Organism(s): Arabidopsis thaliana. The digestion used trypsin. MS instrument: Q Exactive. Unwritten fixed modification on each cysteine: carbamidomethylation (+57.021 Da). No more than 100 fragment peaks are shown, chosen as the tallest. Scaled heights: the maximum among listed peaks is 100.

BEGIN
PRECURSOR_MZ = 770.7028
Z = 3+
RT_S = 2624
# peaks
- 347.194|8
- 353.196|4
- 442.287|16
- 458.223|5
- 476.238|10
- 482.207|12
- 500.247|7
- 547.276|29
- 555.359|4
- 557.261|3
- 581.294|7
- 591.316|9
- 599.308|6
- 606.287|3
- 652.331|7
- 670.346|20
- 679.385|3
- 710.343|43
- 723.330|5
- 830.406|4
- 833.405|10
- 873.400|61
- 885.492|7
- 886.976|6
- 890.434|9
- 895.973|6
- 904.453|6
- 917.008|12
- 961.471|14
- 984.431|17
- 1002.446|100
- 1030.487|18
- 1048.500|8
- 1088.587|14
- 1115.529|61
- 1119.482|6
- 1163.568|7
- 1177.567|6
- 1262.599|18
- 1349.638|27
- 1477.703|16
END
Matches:
1. EAIGEVAYGASFIEYYAEEAK (confidence 99%)
PTMs: none
Theoretical neutral mass: 2309.0740 Da
Precursor error: +5.5 ppm
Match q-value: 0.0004
Measured neutral mass: 2309.087 Da
Order taken from the database: E1-E5, E19-K21
Annotated peaks:
y3 347.19
y4 476.24
y5 547.28
y6 710.34
y7 873.40
y8 1002.45
y9 1115.53
y10 1262.60
y11 1349.64
y13 1477.70
b5 500.25
b6 599.31
b7 670.35
b8 833.41
b9 890.43
b10 961.47
b11 1048.50
y4-H2O 458.22
y8-H2O 984.43
b6-H2O 581.29
b7-H2O 652.33
b11-H2O 1030.49
b12-H2O 1177.57